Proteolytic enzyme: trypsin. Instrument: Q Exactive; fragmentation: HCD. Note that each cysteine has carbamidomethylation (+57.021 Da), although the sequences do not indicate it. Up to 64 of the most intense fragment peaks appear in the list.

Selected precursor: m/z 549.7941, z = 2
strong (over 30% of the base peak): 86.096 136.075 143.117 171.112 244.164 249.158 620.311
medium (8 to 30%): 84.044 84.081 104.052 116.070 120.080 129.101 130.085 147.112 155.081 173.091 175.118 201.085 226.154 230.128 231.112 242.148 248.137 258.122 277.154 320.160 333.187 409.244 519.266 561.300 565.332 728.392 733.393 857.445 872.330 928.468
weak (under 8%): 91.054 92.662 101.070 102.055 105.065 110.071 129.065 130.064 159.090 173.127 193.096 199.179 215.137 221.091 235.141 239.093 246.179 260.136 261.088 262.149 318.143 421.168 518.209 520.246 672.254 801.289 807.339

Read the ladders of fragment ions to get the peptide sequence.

Precursor: m/z 549.7941; charge: 2+; neutral mass: 1097.574 Da.

Take water plus a proton (19.018) as the start and read the y series from the C-terminus:
y1 147.112: +128.094 = K
y2 246.179: +99.067 = V
y3 409.244: +163.065 = Y
y ion 565.332: +156.088 = a gap that fits R, or G + V (order open)
y ion 728.392: +163.060 = Y
y ion 928.468: +200.076 = a gap that fits A + E (order open)
End of the y ladder to MH+: 170.11 = a gap that fits A + V, or G + L/I (order open)

Take a proton (1.007) as the start and read the b series from the N-terminus:
b2 171.112: +170.105 = a gap that fits A + V, or G + L/I (order open)
b3 242.148: +71.036 = A

Between the cleavages of b 242.148 and y 728.392, by the precursor mass: 129.05 = E

Partial sequence: (170.105 Da)AEY(156.088 Da)YVK.

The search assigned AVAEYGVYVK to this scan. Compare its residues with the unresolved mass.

170.105: AV, 170.106 by calculation
156.088: GV, 156.090 by calculation
Calculated mass 1097.576 Da; observed 1097.574 Da.

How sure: 0.99
Peak identities:
  136.075 immonium Y
  143.117 a2
  171.112 b2
  147.112 y1
  928.468 y8
  129.101 y1-H2O
  409.244 y3
  728.392 y6
  320.160 int. YGV
  565.332 y5
  84.044 immonium E-H2O
  84.081 immonium K-NH3
  130.085 y1-NH3
  242.148 b3
  246.179 y2
  102.055 immonium E
  421.168 int. AEYG